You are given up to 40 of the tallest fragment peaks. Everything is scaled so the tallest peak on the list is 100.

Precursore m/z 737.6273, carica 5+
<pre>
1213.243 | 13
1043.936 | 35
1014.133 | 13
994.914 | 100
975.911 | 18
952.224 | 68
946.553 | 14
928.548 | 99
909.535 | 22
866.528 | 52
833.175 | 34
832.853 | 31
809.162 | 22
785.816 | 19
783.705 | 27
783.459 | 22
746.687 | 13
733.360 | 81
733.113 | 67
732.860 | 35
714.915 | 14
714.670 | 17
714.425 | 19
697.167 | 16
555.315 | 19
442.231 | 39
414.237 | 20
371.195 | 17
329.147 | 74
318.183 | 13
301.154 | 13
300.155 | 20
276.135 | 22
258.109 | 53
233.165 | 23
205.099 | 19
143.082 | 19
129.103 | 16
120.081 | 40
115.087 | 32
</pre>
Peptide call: AADAILFGAAGETAADVIVKLRKILDTYANIRPVK
How sure: 90%
Theoretical neutral mass: 3683.0774 Da
Mass error: +6.2 ppm
Backbone bonds with an ion: 14 of 34
Organism: Methanococcus maripaludis
Residues whose order the peaks leave open: A15-I18, V19-K35
Peak labels: a2 = 115.087 | imm. F = 120.081 | y1-H2O = 129.103 | b2 = 143.082 | int. FG = 205.099 | b3 = 258.109 | int. FGA = 276.135 | int. DAI = 300.155 | a4 = 301.154 | int. LFG = 318.183 | b4 = 329.147 | int. ADAI = 371.195 | a5 = 414.237 | b5 = 442.231 | b6 = 555.315 | y21^3+ = 809.162 | y22^3+ = 832.853 | y23^3+ = 866.528 | y24^3+ = 909.535 | y25^3+ = 928.548 | y26^3+ = 952.224 | y27^3+ = 975.911 | y28^3+ = 994.914 | y17^2+ = 1014.133 | y29^3+ = 1043.936 | y21^2+ = 1213.243

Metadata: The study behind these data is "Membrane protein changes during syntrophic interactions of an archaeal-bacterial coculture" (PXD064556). Organisms in this study: Nitratidesulfovibrio vulgaris str. Hildenborough and Methanococcus maripaludis S2. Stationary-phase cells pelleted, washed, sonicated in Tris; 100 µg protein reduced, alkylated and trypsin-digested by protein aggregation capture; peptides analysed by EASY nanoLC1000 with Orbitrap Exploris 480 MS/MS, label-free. Conditions of this sample: treatment: monoculture; material: whole cells; medium: CCMA medium, anaerobic, 37 °C; time: stationary phase. Protein cleavage by trypsin. Fragmentation was carried out by HCD, with Orbitrap Exploris 480 as the instrument.